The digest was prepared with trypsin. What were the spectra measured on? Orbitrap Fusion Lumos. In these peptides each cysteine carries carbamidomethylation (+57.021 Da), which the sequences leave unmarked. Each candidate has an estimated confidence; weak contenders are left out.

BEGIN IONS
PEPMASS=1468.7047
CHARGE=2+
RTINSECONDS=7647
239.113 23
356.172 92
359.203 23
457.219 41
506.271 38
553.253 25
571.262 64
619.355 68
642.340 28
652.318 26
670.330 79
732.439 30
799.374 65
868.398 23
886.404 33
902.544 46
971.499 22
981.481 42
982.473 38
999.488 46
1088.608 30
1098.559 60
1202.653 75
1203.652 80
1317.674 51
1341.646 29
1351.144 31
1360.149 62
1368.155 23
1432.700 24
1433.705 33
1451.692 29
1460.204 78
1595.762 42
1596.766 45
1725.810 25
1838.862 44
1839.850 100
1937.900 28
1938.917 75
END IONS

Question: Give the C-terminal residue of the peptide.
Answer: Serine (S)

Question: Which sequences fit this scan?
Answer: FAHTNVESLVNEYDDNGEGIILFRPS
ID confidence: 99%
Alternatives: none

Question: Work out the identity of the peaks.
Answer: [(356.172, "b3"), (1203.652, "y11 M+1"), (670.330, "b6"), (1460.204, "parent-NH3++"), (1202.653, "y11"), (619.355, "y5"), (799.374, "b7"), (571.262, "b5"), (1098.559, "b10"), (1317.674, "y12"), (999.488, "b9"), (902.544, "y8"), (1596.766, "y14 M+1"), (1838.862, "y16"), (1595.762, "y14"), (981.481, "b9-H2O"), (457.219, "b4"), (506.271, "y4"), (1433.705, "y13 M+1"), (886.404, "b8"), (1351.144, "y24-NH3++"), (732.439, "y6"), (1088.608, "y10"), (1341.646, "b12"), (652.318, "b6-H2O"), (553.253, "b5-H2O"), (1432.700, "y13"), (359.203, "y3"), (239.113, "internal-HT"), (868.398, "b8-H2O"), (971.499, "a9")]

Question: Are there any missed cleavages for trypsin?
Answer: No.

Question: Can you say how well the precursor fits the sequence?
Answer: Theoretical m/z 1468.7067; mass error -1.4 ppm.

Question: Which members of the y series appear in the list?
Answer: y3, y4, y5, y6, y8, y10, y11, y12, y13, y14 and y16.